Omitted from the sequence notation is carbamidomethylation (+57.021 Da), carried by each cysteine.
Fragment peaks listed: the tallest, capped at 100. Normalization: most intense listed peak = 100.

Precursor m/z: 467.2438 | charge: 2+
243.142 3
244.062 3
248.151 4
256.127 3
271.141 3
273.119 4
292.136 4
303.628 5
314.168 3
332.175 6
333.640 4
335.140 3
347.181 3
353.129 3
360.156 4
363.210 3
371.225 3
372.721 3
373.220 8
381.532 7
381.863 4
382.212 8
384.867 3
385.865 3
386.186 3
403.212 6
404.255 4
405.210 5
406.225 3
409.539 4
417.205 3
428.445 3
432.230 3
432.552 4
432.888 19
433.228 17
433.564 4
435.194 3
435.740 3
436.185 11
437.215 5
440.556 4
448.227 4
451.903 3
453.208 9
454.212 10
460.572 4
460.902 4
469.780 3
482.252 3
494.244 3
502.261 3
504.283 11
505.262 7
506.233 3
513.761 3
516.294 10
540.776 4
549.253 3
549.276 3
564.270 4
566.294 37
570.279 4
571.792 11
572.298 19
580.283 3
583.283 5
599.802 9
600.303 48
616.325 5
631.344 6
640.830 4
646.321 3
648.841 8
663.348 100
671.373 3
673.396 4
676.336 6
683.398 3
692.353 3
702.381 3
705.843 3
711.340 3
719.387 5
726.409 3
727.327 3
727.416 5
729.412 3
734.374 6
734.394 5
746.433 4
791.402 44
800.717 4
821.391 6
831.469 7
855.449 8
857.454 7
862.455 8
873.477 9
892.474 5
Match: AAGAPLYDR
Estimated confidence: 99%
Mods: none
Elemental formula: C41H64N12O13
Calculated monoisotopic mass: 932.4716 Da
Mass error: +1.6 ppm
Share of listed intensity explained: 33%
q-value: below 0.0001
Source protein: Multidrug resistance ABC transporter, ATP-binding and permease components (CCNA_03533, A0A0H3CF72)
Location: 368-376
Neutral mass: 932.473 Da
Order not shown by the fragments: Y7-R9
Annotation: b4 271.141, y2-NH3 273.119, y5²⁺ 332.175, y3-H2O 435.194, y3-NH3 436.185, y3 453.208, y4-NH3 549.276, y4 566.294, y5-NH3 646.321, y5 663.348, y6 734.374, y7 791.402, y8 862.455

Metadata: Sample organism: Caulobacter vibrioides NA1000. Conditions of this sample: strain: NA1000; material: whole cells. The protease used was trypsin. Instrument | timsTOF Pro.